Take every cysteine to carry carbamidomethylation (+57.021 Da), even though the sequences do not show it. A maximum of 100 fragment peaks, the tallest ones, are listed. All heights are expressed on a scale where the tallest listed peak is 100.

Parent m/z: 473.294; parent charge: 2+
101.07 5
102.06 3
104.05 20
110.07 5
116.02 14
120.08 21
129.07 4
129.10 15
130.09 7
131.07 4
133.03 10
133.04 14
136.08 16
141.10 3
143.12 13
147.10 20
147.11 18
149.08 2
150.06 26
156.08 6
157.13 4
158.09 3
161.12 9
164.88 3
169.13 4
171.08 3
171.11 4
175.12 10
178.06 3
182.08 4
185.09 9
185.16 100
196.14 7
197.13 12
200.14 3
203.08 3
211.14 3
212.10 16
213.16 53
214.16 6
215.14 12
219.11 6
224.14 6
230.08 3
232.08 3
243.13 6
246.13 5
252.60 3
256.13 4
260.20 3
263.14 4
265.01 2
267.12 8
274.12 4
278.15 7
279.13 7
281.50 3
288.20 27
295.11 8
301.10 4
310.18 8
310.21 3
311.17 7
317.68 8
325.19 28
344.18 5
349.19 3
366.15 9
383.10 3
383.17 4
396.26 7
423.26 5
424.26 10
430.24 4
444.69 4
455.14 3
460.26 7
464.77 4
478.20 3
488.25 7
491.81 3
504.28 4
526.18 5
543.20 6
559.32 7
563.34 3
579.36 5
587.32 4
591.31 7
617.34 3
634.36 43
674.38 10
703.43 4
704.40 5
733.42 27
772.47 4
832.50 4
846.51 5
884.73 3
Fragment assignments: {"y1 +K": 147.11, "y2 +Y": 310.18, "y3 +L": 423.26, "y5 +PN": 634.36, "y5 2+": 317.68, "y6 +V": 733.42, "y7 +I": 846.51, "b2 +VI": 213.16, "y1-H2O": 129.10, "y1-NH3": 130.09, "a2": 185.16, "internal IVP": 310.21, "internal VPN": 311.17, "internal PNL": 325.19, "internal IVPN": 424.26, "internal PNLY": 488.25, "Imm-Y": 136.08}
First choice: VIVPNLYK
Est. probability: 0.99
Other candidates: none
Mods: none | Explained intensity: 40% | Bonds covered: 6 of 7 | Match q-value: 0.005 | Neutral mass: 944.573 Da | Peptide ends: one end was not made by the enzyme | Residues whose order the peaks leave open: P4-N5

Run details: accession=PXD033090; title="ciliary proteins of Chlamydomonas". The sample was prepared from Chlamydomonas reinhardtii. Experimental condition: strain: 21gr (CC-1690, mt+); genotype: wild type; material: cilia. Enzymatic digestion was performed using trypsin. Data were collected with HCD fragmentation on Q Exactive HF.